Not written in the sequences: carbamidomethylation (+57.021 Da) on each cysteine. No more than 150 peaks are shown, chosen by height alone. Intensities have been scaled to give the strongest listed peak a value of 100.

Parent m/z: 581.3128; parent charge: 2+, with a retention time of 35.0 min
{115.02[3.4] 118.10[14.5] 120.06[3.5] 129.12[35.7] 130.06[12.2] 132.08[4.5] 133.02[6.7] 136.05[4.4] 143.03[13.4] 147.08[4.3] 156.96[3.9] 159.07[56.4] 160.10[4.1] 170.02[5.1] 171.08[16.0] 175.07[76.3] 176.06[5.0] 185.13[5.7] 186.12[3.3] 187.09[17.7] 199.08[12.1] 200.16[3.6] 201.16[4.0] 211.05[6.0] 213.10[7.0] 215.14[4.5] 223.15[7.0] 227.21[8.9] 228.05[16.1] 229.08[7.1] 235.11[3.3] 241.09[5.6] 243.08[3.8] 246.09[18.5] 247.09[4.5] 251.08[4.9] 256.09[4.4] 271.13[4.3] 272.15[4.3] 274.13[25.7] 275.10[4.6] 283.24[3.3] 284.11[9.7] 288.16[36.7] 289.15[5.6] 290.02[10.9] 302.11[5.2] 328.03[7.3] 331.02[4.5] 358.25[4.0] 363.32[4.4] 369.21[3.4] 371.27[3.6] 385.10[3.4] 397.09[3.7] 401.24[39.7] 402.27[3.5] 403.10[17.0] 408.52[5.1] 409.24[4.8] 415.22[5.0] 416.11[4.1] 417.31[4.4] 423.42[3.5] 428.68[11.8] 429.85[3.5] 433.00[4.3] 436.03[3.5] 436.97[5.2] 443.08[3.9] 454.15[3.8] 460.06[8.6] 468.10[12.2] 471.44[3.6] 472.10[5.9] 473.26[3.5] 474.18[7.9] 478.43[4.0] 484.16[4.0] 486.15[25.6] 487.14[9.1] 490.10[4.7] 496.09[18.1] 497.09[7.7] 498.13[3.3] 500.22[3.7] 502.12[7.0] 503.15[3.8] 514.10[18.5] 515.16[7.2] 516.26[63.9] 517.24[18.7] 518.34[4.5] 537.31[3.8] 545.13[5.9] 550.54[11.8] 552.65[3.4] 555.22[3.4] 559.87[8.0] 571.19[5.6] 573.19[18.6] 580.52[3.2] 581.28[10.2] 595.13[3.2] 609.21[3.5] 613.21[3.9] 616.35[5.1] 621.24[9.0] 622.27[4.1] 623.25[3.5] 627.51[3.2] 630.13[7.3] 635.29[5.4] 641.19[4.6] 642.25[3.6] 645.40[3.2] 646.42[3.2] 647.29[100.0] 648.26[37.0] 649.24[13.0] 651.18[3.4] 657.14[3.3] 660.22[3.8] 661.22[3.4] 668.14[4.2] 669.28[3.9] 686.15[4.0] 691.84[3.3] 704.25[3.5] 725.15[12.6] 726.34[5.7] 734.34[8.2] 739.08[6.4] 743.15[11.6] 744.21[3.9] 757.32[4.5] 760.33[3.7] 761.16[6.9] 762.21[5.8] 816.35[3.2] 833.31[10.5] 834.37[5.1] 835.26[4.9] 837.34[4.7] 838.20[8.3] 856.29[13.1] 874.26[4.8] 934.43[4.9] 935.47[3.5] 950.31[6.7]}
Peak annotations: y1 (118.10) | a2 (143.03) | b2 (171.08) | y2 (175.07) | y3 (288.16) | b3 (331.02) | y4 (401.24) | y4 isotope (402.27) | b4 (460.06) | b5-H2O (555.22) | b5 (573.19) | b6 (660.22)
Call: AVCELSTLLGV
Assignment confidence: 99%
Chemical formula: C50H88N12O17S | Calculated mass: 1160.6111 Da | Intensity explained: 17% | Bonds covered: 9 of 10 | Organism: Drosophila melanogaster | Neutral mass: 1160.611 Da

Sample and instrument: Organisms in this study: Drosophila melanogaster and Homo sapiens. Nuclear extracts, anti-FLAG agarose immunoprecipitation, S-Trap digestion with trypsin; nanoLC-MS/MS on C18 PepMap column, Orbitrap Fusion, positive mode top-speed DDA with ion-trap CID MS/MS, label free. Sample details: strain: S2. Peptides were produced with trypsin as the protease. The instrument used was Orbitrap Fusion. Low-resolution MS/MS; allow 0.5 m/z on fragment masses.